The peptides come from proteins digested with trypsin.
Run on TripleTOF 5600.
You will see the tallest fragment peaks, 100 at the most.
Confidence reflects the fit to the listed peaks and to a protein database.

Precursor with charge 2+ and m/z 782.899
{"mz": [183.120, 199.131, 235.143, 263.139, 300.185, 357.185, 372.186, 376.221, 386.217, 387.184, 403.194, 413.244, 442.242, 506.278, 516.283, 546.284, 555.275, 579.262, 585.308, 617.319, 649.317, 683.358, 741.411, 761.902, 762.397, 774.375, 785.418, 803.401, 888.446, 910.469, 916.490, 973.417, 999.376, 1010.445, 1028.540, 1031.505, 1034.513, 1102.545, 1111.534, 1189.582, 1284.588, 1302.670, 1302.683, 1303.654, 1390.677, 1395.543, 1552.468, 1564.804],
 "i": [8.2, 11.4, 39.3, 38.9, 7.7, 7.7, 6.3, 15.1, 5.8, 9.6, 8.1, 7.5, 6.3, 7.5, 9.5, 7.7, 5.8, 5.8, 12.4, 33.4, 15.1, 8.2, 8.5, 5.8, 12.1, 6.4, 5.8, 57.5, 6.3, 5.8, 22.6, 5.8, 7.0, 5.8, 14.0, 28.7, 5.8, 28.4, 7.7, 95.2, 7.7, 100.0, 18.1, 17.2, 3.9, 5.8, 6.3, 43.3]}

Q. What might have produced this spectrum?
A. {"YVLSADIWAELER": "99%"}

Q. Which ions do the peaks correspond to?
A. 235.143 [a2], 263.139 [b2], 300.185 [VLS internal], 376.221 [b3], 387.184 [LSAD internal], 516.283 [b5-H2O], 546.284 [y4], 617.319 [y5], 649.317 [b6], 762.397 [b7], 774.375 [parent-NH3++], 803.401 [y6], 916.490 [y7], 1031.505 [y8], 1102.545 [y9], 1189.582 [y10], 1302.670 [y11], 1303.654 [y11 13C], 1390.677 [b12], 1564.804 [parent]

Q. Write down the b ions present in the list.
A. b2, b3, b6, b7 and b12.

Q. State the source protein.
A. UTP--glucose-1-phosphate uridylyltransferase (galF, Q48447), residues 217 to 229 (other genes whose proteins hold it: 3).